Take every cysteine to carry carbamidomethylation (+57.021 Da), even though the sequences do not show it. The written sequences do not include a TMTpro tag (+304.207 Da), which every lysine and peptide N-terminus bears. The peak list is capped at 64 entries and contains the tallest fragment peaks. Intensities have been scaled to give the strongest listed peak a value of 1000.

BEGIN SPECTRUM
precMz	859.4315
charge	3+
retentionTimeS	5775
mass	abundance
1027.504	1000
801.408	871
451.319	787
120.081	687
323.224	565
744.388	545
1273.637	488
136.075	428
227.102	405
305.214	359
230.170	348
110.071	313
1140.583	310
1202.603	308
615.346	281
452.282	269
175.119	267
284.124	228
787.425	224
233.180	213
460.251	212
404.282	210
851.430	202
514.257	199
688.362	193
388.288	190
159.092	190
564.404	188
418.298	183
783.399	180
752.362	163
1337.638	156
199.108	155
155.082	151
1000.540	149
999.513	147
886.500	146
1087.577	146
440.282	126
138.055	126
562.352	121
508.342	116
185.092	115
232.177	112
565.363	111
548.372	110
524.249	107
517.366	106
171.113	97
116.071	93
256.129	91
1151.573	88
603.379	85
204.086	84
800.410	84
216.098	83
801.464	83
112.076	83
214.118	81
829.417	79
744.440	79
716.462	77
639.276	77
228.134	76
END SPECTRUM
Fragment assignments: 175.119 (y1), 524.249 (y4), 639.276 (y5), 752.362 (y6), 851.430 (y7), 1151.573 (y10), 1337.638 (y12), 452.282 (b1), 615.346 (b2), 744.388 (b3), 801.408 (b4), 1027.504 (b6), 1140.583 (b7), 460.251 (y4-CH4SO), 688.362 (y6-CH4SO), 787.425 (y7-CH4SO), 886.500 (y8-CH4SO), 1000.540 (y9-CH4SO), 1087.577 (y10-CH4SO), 1202.603 (y11-CH4SO), 1273.637 (y12-CH4SO), 783.399 (b4-H2O), 999.513 (a6), 284.124 (internal EGP), 120.081 (imm(F)), 136.075 (imm(Y)), 305.214 (cleaved tag)
Peptide: FYEGPELVADSNVVLDTTM(+15.99)R
Estimated confidence: near certain
Share of listed intensity explained: 57% | Backbone bonds with an ion: 13 of 19 | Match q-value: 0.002 | From protein: Cartilage oligomeric matrix protein (COMP, P49747)

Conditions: The sample was prepared from Homo sapiens. The protease used was trypsin. Which instrument and fragmentation? Orbitrap Exploris 480 and HCD.